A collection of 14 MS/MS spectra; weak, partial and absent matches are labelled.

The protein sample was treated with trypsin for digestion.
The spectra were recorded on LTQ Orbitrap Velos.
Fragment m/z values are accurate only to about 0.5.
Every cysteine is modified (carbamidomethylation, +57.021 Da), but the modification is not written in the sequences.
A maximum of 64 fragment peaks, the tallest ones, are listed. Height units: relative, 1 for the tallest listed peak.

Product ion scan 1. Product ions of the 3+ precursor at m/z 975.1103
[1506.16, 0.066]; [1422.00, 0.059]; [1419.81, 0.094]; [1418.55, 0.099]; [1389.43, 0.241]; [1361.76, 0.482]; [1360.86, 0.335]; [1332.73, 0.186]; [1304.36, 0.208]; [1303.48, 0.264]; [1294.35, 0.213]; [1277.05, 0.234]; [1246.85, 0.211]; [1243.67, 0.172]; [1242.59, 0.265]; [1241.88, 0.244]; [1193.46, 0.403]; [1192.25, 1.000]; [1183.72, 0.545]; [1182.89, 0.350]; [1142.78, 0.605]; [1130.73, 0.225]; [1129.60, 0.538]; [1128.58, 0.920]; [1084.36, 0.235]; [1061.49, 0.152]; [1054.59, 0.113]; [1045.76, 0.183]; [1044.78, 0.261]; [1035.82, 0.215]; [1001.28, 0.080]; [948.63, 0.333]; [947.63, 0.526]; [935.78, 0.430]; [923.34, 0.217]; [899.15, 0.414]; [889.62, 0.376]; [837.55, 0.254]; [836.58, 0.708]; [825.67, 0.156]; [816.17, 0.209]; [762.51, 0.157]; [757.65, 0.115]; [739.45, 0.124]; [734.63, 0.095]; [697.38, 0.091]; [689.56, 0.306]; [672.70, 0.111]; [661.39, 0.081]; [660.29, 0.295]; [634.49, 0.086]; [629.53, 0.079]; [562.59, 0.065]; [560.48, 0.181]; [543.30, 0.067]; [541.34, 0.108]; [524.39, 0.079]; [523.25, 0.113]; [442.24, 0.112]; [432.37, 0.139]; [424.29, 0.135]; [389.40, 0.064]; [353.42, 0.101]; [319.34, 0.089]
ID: EIQAVDTPKYN(deam)EDSGFYEFEQLDGK
P(correct): 0.90
Not ruled out: none close
Assigned peaks:
319.34,y3
432.37,y4
560.48,y5
689.56,y6
836.58,y7
1128.58,y9
1332.73,y11
1419.81,y12
1084.36,y18^2+
1192.25,y20^2+
1241.88,y21^2+
1277.05,y22^2+
442.24,b4
541.34,b5
757.65,b7
1044.78,b18^2+
1182.89,b20^2+
1246.85,b21^2+
1303.48,b22^2+
1360.86,b23^2+
543.30,y5-NH3
629.53,y10-H2O^2+
353.42,b3-H2O
424.29,b4-H2O
523.25,b5-H2O
739.45,b7-H2O
1242.59,b11-H2O
816.17,b15-H2O^2+
1294.35,b22-H2O^2+
889.62,b16-H2O^2+ or y15^2+
1035.82,y17^2+ or b18-H2O^2+
837.55,y7 isotope
1129.60,y9 isotope
1243.67,b11-H2O isotope

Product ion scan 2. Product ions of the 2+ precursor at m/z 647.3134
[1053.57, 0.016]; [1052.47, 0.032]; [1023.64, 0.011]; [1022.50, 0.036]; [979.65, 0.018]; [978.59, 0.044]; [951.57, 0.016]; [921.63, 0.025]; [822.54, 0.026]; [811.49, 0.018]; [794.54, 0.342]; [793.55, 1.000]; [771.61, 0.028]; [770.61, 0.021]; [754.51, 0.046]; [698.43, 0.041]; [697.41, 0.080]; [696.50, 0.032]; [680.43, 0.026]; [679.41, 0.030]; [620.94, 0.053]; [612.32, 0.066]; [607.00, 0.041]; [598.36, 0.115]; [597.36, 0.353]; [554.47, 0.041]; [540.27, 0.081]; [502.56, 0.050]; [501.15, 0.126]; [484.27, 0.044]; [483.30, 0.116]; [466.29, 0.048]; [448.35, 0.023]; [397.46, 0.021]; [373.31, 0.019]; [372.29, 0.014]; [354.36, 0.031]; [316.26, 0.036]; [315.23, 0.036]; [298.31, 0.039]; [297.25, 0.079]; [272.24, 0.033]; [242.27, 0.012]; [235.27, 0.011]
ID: unidentified

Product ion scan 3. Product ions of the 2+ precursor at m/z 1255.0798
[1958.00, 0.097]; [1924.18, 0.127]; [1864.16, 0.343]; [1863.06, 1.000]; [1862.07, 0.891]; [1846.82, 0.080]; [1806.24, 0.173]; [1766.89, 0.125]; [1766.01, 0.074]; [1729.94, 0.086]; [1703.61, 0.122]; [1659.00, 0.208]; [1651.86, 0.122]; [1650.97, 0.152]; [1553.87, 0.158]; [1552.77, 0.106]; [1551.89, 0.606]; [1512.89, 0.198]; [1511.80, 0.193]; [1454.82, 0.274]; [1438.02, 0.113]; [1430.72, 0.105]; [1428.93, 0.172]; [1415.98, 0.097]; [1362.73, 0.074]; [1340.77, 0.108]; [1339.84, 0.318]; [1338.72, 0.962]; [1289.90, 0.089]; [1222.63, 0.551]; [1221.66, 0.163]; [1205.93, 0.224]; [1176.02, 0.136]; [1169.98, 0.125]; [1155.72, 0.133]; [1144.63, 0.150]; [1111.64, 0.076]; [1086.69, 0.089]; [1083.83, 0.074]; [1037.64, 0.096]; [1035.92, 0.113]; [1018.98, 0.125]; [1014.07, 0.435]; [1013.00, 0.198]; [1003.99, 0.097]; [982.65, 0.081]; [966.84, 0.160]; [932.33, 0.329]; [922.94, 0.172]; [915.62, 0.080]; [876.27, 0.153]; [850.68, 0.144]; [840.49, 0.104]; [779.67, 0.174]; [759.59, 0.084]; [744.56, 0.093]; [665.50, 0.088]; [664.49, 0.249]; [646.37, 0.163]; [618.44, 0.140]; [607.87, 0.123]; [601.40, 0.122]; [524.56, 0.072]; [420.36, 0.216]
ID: GYVYYPN(deam)VNVVEEMADMISASR with an M+1 precursor
P(correct): 0.55
Not ruled out: GYVYYPNVN(deam)VVEEMADMISASR with an M+1 precursor [0.15]
Assigned peaks (top candidate):
420.36,y4
664.49,y6
850.68,y8
1338.72,y12
1551.89,y14
1650.97,y15
1766.01,y16
932.33,y17^2+
1144.63,y20^2+
646.37,b5
1659.00,b14
1729.94,b15
1221.66,y11-H2O
1222.63,y11-NH3
840.49,b7-H2O
1958.00,b17-H2O
618.44,a5
665.50,y6 isotope
1339.84,y12 isotope
1552.77,y14 isotope
1651.86,y15 isotope

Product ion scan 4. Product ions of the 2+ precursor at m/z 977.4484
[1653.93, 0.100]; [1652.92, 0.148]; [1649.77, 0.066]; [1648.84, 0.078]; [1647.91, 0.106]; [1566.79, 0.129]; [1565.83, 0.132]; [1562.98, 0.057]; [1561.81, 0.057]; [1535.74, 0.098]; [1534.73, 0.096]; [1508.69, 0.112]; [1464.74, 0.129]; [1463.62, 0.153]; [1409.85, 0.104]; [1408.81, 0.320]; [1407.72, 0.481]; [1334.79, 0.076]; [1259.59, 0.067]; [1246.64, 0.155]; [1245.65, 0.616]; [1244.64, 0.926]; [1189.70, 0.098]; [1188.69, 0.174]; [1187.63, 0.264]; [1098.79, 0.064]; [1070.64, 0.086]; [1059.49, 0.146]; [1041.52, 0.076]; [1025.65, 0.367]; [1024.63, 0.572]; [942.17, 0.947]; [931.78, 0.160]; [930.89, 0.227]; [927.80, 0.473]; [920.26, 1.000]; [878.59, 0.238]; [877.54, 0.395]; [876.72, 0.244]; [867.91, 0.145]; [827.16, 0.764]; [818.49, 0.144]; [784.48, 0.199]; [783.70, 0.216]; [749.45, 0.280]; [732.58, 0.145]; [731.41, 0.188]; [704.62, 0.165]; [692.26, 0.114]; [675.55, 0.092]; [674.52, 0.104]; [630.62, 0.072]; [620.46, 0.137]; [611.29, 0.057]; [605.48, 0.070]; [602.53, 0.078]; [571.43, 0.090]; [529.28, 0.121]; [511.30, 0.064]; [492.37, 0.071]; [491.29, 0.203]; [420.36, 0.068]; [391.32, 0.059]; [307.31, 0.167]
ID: N(deam)SVSGTYGYFKEEALCK
P(correct): 0.95
Not ruled out: none close
Assigned peaks:
307.31,y2
420.36,y3
491.29,y4
620.46,y5
749.45,y6
877.54,y7
1024.63,y8
1244.64,y10
1407.72,y11
704.62,y11^2+
1508.69,y12
1565.83,y13
783.70,y13^2+
1652.92,y14
827.16,y14^2+
876.72,y15^2+
920.26,y16^2+
1334.79,b12
1463.62,b13
1534.73,b14
1647.91,b15
731.41,y6-H2O
529.28,b6-H2O
692.26,b7-H2O
1059.49,b10-H2O
1187.63,y9 or b11-H2O
492.37,y4 isotope
878.59,y7 isotope
1025.65,y8 isotope
1245.65,y10 isotope
1408.81,y11 isotope
1464.74,b13 isotope
1535.74,b14 isotope
1566.79,y13 isotope
1648.84,b15 isotope
1653.93,y14 isotope

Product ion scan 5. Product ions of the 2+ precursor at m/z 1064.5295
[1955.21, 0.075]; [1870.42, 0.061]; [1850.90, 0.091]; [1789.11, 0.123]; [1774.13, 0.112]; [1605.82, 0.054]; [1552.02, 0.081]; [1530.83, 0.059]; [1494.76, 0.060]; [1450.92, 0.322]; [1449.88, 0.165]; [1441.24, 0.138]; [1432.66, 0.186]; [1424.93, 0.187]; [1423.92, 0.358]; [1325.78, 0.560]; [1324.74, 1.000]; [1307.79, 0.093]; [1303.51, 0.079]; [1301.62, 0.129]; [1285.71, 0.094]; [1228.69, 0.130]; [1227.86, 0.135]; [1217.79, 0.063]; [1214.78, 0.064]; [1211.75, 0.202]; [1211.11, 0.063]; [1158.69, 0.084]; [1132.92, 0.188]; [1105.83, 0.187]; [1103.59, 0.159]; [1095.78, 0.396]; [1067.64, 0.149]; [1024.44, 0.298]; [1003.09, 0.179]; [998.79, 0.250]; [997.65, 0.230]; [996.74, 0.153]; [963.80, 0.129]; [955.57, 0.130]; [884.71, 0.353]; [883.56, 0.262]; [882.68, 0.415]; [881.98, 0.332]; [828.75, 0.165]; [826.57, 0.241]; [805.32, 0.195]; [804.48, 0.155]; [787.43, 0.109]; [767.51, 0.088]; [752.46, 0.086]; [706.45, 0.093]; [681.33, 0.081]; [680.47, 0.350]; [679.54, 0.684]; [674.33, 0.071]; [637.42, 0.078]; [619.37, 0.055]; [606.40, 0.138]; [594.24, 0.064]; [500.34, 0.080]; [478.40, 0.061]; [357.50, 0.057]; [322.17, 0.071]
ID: SDYPNQVNN(deam)VLGFPFIFR
P(correct): 0.90
Not ruled out: SDYPNQVN(deam)NVLGFPFIFR [0.10]
Positional isomers that this scan does not fully resolve.
Assigned peaks (top candidate):
322.17,y2
679.54,y5
826.57,y6
996.74,y8
1095.78,y9
1324.74,y11
1423.92,y12
1552.02,y13
881.98,y15^2+
963.80,y16^2+
804.48,b7
1449.88,b13
1307.79,y11-NH3
787.43,b7-NH3
1285.71,b12-NH3
1217.79,a11
680.47,y5 isotope
1325.78,y11 isotope
1424.93,y12 isotope

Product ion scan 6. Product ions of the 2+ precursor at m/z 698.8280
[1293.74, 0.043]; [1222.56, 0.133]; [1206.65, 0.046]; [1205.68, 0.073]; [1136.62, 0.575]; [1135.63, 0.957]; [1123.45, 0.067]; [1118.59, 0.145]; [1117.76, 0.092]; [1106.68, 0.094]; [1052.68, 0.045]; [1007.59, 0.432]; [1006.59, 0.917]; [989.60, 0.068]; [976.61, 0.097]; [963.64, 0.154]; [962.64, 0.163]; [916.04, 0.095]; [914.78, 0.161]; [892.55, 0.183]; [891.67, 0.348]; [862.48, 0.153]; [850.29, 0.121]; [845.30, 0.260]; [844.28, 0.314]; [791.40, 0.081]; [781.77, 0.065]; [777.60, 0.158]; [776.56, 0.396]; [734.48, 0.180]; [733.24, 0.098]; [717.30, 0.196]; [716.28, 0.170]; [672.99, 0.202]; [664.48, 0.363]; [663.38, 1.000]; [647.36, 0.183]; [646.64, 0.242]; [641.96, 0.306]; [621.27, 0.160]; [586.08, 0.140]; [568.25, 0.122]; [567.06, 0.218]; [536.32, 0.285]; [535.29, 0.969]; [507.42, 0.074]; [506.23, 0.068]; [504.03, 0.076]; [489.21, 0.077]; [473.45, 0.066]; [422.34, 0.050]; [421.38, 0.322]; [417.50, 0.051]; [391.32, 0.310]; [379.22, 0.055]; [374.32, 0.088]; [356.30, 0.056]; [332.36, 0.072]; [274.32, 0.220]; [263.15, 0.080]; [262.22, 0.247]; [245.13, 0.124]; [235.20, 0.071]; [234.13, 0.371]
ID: NFEN(deam)DLQNFVR
P(correct): 0.99
Not ruled out: none close
Assigned peaks:
274.32,y2
421.38,y3
535.29,y4
663.38,y5
332.36,y5^2+
776.56,y6
891.67,y7
1006.59,y8
504.03,y8^2+
1135.63,y9
641.96,y10^2+
262.22,b2
391.32,b3
506.23,b4
621.27,b5
734.48,b6
862.48,b7
976.61,b8
1123.45,b9
1222.56,b10
989.60,y8-NH3
1118.59,y9-NH3
245.13,b2-NH3
374.32,b3-NH3
489.21,b4-NH3
717.30,b6-NH3
1205.68,b10-NH3
234.13,a2
422.34,y3 isotope
536.32,y4 isotope
664.48,y5 isotope
777.60,y6 isotope
892.55,y7 isotope
1007.59,y8 isotope
1136.62,y9 isotope
1206.65,b10-NH3 isotope

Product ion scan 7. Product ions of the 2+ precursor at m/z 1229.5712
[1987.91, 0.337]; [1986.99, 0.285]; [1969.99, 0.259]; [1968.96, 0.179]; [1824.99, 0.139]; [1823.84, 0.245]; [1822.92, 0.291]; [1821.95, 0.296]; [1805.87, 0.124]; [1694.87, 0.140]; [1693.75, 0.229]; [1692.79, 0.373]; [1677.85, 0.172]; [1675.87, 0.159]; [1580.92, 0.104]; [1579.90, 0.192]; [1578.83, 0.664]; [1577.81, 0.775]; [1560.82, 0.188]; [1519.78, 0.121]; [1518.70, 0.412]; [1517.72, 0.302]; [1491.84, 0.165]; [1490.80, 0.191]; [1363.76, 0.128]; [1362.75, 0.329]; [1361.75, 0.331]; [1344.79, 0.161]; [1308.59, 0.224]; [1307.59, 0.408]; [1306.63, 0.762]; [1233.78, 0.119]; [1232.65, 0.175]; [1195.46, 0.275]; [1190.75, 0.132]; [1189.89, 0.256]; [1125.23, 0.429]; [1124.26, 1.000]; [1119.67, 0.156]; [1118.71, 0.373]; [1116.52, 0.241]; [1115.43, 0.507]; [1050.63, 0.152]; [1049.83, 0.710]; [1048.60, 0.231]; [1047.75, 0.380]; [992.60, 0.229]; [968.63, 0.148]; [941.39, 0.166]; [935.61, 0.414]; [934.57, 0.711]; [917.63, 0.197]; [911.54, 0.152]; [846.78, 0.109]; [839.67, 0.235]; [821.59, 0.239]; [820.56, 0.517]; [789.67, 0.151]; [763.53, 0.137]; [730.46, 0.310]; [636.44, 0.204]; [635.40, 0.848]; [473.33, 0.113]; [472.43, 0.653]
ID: GSTDFIEDTEEN(deam)ALNGKYPLSR with an M+1 precursor
P(correct): 0.65
Not ruled out: GSTDFIEDTEENALNGKYPLSR with an M+2 precursor [0.15]; GSTDFIEDTEENALN(deam)GKYPLSR with an M+1 precursor [0.10]
The 1 Da shift has two readings: isotope or deamidation.
Assigned peaks (top candidate):
472.43,y4
635.40,y5
763.53,y6
820.56,y7
934.57,y8
1047.75,y9
1118.71,y10
1233.78,y11
1362.75,y12
1491.84,y13
1822.92,b17
917.63,y8-NH3
1344.79,y12-H2O
1677.85,b16-NH3
1805.87,b17-NH3
1968.96,b18-NH3
473.33,y4 isotope
636.44,y5 isotope
821.59,y7 isotope
935.61,y8 isotope
1048.60,y9 isotope
1119.67,y10 isotope
1363.76,y12 isotope
1823.84,b17 isotope
1969.99,b18-NH3 isotope

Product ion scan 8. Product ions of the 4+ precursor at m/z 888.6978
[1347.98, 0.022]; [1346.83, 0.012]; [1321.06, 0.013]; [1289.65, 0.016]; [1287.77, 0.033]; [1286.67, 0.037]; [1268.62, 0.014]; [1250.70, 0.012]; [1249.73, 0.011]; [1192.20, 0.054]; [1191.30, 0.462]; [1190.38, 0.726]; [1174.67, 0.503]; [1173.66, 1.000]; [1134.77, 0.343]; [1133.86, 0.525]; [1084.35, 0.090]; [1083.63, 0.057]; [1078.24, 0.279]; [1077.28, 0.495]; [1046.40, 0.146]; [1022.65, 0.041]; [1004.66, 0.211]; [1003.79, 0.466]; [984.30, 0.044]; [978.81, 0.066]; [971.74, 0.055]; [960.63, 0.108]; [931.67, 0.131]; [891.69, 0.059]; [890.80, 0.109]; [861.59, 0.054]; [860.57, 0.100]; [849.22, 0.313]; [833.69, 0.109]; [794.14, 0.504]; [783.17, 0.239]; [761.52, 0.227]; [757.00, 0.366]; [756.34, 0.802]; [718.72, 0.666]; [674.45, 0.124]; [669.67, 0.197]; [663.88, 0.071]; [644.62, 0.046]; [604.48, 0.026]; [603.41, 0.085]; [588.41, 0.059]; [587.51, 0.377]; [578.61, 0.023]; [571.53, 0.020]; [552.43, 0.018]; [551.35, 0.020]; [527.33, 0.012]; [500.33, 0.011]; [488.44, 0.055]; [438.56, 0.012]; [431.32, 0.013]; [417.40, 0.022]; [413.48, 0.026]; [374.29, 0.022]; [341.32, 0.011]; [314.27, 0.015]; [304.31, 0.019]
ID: GGN(deam)VELAKDIAMHVAASNPEFLLPSEVSADAIER
P(correct): 0.75
Not ruled out: GGNVELAKDIAMHVAASN(deam)PEFLLPSEVSADAIER [0.05]
Positional isomers that this scan does not fully resolve.
Assigned peaks (top candidate):
417.40,y3
488.44,y4
603.41,y5
674.45,y6
761.52,y7
860.57,y8
1173.66,y11
587.51,y11^2+
1286.67,y12
571.53,b6
833.69,b17^2+
890.80,b18^2+
1003.79,b20^2+
1077.28,b21^2+
1133.86,b22^2+
756.34,b22^3+
1190.38,b23^2+
794.14,b23^3+
960.63,b28^3+
669.67,b13^2+ or b20^3+
718.72,b21^3+ or b14^2+
604.48,y5 isotope
861.59,y8 isotope
1174.67,y11 isotope
1287.77,y12 isotope

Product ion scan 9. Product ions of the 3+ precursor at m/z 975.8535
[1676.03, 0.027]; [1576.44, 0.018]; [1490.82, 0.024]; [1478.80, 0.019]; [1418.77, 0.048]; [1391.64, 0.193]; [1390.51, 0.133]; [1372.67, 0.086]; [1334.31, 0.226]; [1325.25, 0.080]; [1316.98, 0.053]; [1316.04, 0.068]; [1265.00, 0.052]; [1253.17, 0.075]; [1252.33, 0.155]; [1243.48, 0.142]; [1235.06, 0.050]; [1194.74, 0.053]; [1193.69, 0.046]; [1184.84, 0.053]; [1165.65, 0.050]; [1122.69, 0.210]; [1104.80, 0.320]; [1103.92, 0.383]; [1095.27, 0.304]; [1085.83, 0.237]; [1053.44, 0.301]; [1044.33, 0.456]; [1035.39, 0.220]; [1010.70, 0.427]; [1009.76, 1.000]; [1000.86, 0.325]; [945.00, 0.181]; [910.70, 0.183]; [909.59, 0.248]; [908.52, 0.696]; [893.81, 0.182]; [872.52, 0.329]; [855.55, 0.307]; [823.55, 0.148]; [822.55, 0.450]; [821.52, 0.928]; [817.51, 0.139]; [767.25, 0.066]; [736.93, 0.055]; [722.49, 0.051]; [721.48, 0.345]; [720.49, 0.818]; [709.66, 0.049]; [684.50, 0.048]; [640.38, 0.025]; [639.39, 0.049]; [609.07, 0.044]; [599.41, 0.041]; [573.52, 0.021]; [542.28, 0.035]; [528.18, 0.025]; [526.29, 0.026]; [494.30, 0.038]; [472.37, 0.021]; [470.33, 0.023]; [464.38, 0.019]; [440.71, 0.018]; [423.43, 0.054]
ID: unassigned

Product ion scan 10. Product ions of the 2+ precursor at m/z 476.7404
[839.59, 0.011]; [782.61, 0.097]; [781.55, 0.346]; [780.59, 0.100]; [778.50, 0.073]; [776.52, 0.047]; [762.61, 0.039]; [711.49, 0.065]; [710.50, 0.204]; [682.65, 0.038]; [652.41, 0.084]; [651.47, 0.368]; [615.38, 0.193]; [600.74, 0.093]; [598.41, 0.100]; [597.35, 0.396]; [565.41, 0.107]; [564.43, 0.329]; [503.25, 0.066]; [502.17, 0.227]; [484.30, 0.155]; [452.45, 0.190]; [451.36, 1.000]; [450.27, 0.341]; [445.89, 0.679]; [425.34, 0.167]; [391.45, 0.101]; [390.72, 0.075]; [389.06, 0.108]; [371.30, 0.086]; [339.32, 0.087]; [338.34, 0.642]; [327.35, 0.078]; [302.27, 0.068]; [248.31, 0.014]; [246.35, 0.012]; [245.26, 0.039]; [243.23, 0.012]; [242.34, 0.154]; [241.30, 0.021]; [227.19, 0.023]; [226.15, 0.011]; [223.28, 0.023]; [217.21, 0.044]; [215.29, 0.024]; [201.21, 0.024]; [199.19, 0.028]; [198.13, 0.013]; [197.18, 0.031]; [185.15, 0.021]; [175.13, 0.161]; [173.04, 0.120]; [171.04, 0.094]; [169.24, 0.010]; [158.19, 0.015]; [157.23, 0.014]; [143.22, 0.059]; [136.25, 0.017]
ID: GDESLLYR
P(correct): 0.99
Not ruled out: none close
Assigned peaks:
175.13,y1
338.34,y2
451.36,y3
564.43,y4
651.47,y5
780.59,y6
390.72,y6^2+
173.04,b2
302.27,b3
389.06,b4
502.17,b5
615.38,b6
778.50,b7
762.61,y6-H2O
371.30,b4-H2O
484.30,b5-H2O
597.35,b6-H2O
452.45,y3 isotope
503.25,b5 isotope
565.41,y4 isotope
598.41,b6-H2O isotope
652.41,y5 isotope

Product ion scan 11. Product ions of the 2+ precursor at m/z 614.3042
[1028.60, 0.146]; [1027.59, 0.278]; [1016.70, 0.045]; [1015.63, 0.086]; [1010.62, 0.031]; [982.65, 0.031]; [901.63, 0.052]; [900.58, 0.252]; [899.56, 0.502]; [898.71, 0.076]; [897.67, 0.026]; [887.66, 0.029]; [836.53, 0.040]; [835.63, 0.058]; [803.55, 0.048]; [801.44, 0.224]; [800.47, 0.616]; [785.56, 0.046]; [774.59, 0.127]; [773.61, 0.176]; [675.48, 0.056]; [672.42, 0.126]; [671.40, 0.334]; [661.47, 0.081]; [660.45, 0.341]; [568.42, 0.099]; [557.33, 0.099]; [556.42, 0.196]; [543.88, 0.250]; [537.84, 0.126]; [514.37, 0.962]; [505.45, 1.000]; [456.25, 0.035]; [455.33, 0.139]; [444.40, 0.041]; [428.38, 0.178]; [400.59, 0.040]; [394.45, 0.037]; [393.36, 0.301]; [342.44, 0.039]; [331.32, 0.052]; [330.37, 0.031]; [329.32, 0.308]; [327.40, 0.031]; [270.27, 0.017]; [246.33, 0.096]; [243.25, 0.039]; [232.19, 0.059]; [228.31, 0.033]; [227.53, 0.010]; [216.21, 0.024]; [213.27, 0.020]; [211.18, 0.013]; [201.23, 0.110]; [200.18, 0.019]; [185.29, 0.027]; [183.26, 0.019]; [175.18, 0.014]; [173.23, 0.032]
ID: none found

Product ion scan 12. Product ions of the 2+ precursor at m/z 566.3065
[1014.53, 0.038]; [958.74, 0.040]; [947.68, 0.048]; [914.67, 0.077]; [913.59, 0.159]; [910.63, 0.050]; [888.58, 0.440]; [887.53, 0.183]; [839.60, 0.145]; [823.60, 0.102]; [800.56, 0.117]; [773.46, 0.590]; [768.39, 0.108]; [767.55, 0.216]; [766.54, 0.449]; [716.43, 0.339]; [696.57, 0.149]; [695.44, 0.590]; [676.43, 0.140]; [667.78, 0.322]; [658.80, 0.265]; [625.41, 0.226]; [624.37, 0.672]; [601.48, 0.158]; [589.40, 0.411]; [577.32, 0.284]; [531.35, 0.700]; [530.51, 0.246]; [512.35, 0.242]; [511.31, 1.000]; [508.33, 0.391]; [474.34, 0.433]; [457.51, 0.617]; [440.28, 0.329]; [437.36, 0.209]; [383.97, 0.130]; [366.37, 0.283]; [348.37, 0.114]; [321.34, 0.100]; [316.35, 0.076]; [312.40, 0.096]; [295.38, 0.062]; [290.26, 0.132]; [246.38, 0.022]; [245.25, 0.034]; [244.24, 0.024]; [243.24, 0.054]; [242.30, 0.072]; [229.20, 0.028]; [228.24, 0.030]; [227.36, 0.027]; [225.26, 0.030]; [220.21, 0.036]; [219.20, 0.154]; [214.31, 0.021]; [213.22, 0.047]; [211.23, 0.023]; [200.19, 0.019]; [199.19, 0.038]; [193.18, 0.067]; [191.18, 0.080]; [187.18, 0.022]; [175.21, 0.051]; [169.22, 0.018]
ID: unknown

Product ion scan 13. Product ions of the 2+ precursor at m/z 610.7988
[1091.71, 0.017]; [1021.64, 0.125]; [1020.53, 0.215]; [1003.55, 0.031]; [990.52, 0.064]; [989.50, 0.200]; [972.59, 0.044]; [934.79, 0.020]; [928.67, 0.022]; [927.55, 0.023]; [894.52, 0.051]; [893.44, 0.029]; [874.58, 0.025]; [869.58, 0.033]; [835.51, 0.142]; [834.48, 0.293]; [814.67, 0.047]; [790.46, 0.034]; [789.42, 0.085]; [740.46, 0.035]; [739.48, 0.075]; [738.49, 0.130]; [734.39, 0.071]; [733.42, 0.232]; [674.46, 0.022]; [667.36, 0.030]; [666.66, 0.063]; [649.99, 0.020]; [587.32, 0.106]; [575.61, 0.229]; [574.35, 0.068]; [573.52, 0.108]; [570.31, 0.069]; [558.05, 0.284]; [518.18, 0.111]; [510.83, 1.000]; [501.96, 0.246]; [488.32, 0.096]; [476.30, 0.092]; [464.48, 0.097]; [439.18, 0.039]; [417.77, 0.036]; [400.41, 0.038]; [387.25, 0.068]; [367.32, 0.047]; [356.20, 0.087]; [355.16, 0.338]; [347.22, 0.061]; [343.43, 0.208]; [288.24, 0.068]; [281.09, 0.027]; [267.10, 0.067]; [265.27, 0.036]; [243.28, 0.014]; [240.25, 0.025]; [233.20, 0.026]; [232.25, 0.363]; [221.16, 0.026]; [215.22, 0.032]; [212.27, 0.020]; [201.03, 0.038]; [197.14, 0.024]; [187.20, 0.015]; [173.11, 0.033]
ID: TVWTKD(me)EDGR
P(correct): 0.70
Not ruled out: TVWTK(me)DEDGR [0.20]
Positional isomers that this scan does not fully resolve.
Assigned peaks (top candidate):
232.25,y2
347.22,y3
476.30,y4
733.42,y6
367.32,y6^2+
834.48,y7
417.77,y7^2+
1020.53,y8
510.83,y8^2+
387.25,b3
488.32,b4
874.58,b7
989.50,b8
215.22,y2-NH3
587.32,y5-H2O
1003.55,y8-NH3
501.96,y8-H2O^2+
972.59,b8-NH3
173.11,a2
734.39,y6 isotope
835.51,y7 isotope
990.52,b8 isotope
1021.64,y8 isotope

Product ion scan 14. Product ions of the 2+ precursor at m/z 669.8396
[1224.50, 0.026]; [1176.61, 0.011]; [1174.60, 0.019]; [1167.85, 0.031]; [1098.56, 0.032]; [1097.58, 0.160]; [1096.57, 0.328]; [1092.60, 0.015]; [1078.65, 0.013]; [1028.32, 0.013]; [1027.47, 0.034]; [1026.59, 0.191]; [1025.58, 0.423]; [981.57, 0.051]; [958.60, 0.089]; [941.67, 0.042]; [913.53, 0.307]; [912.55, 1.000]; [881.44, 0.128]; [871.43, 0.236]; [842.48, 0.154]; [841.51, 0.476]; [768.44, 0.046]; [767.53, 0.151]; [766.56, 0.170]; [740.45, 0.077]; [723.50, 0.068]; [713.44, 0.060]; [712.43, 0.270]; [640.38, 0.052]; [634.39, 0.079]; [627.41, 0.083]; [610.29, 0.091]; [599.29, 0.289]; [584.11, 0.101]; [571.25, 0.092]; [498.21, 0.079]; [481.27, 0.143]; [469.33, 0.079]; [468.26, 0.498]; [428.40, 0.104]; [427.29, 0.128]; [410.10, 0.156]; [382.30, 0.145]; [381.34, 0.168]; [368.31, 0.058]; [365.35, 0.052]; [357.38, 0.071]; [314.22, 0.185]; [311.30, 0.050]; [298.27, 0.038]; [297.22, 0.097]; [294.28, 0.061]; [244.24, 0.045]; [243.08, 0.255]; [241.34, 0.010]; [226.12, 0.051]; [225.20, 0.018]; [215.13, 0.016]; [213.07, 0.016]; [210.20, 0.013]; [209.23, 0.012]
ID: none found